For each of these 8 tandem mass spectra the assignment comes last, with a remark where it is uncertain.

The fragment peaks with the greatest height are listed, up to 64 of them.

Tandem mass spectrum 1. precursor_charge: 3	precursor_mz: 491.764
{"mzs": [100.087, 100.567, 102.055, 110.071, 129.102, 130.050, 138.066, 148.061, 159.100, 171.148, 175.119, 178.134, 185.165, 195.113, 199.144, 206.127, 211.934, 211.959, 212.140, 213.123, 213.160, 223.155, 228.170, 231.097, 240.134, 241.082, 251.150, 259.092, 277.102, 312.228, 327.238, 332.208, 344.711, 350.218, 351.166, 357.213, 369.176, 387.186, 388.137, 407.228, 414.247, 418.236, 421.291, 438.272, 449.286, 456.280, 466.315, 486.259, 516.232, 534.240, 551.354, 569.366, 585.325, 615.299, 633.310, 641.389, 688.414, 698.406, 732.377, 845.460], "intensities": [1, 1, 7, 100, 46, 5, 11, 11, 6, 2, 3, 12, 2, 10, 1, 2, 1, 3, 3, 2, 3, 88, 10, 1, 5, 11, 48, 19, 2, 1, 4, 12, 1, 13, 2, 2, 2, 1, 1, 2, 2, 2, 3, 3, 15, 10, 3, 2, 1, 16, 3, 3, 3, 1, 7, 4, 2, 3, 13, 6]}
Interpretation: no confident match

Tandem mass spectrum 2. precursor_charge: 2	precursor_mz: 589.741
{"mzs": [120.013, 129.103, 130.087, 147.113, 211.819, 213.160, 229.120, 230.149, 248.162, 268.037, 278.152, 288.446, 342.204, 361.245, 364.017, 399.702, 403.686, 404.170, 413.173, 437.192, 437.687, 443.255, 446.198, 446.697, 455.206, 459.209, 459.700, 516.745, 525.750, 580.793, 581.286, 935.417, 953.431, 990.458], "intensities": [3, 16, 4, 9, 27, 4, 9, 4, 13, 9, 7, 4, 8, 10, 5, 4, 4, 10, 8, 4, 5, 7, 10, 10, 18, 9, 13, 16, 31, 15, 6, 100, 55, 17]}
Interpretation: no reliable match

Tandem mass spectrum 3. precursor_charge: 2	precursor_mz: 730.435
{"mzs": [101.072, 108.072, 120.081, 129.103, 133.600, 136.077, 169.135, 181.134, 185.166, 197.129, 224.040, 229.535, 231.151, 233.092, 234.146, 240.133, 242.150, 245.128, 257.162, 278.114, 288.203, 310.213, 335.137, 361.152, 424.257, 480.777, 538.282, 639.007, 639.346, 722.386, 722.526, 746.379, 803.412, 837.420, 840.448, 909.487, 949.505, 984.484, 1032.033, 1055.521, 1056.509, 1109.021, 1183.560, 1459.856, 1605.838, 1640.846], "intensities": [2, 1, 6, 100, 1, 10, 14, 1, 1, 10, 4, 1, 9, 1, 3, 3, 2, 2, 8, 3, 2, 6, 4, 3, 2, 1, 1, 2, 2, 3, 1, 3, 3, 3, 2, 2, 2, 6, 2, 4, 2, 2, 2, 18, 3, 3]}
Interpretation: unknown

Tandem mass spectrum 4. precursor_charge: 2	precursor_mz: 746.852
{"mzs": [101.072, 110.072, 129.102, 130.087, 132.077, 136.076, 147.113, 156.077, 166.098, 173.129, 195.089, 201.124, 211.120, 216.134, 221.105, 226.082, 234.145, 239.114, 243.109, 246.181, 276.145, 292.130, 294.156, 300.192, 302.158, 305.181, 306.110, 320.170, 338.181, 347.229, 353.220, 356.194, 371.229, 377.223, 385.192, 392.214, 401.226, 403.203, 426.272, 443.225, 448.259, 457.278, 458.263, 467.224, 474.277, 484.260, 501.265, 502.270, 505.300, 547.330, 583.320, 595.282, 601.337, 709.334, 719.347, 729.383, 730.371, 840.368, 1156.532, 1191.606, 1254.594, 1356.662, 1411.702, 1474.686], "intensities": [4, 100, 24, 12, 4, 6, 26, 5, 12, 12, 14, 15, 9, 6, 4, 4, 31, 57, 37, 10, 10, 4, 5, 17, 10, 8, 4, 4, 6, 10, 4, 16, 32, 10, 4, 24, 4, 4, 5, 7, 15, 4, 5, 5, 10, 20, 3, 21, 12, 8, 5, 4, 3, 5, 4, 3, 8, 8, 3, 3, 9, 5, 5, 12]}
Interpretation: none found

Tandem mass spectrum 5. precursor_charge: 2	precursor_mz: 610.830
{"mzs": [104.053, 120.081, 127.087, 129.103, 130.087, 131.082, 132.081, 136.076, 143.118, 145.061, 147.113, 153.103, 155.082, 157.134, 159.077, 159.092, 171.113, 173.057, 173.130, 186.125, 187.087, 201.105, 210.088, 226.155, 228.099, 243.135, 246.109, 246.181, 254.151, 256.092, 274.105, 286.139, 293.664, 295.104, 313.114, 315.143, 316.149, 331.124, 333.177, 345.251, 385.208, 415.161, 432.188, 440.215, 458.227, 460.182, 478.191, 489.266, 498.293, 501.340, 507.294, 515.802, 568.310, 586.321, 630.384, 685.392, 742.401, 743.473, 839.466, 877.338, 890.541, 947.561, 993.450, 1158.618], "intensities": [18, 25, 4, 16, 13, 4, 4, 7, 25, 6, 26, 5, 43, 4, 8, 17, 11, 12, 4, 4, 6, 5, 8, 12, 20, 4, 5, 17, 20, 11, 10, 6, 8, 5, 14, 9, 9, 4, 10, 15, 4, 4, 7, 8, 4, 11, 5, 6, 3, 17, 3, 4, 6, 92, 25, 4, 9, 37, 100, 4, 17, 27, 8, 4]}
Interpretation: no peptide assigned

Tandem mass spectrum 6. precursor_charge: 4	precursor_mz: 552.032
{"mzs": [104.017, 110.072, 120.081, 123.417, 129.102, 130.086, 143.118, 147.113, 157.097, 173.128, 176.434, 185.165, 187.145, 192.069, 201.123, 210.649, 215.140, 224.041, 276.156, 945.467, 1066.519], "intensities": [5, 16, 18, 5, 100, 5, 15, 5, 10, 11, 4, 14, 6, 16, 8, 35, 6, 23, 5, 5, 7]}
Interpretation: not identified

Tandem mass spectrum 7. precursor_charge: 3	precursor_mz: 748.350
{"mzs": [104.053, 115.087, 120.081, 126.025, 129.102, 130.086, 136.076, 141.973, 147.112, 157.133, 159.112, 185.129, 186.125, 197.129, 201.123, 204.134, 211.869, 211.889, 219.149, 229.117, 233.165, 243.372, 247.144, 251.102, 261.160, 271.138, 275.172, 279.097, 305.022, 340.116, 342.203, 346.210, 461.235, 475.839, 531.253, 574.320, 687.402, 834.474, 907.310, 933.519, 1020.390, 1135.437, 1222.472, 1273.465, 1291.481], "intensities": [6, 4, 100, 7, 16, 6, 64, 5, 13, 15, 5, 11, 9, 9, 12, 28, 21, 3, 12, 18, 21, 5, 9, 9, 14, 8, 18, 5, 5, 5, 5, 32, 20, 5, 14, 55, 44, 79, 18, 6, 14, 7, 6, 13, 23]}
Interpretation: none found

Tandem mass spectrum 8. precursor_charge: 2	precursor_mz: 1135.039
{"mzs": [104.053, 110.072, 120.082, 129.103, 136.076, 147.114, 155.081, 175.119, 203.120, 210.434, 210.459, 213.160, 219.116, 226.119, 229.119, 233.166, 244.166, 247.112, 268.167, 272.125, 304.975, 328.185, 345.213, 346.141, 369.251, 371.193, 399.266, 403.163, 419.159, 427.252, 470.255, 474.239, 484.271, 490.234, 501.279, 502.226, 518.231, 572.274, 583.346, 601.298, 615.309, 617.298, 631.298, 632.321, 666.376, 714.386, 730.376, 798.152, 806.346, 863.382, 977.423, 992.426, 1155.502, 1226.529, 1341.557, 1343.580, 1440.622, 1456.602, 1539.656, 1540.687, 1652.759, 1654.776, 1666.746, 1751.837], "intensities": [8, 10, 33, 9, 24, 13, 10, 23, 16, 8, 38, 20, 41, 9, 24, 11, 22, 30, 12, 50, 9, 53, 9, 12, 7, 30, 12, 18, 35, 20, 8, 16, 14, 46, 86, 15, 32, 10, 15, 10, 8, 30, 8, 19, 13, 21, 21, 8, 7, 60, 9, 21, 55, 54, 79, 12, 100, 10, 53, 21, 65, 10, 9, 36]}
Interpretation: M[+15.9949]VDGVVLVVDAYEGC[+71.0371]MPQTR
ID confidence: 90%
Assigned peaks: 104.05: Imm-M; 136.08: Imm-Y; 175.12: y1+; 213.16: internal VL; 219.12: a2+; 226.12: internal PQ; 247.11: b2+; 272.13: internal VDG; 369.25: internal GVVL; 371.19: internal VDGV; 419.16: b4+; 427.25: internal LVVD; 490.23: a5+; 501.28: y4+; 518.23: b5+; 617.30: b6+; 632.32: y5+; 730.38: b7+; 863.38: y7+; 992.43: y8+; 1155.50: y9+; 1226.53: y10+; 1341.56: y11+; 1440.62: y12+; 1652.76: y14+; 1751.84: y15+

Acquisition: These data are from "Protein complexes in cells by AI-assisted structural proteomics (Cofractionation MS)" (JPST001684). The sample analysed here came from Bacillus subtilis subsp. subtilis str. 168. Enzymatic digestion was performed using trypsin. For these measurements the instrument was Q Exactive.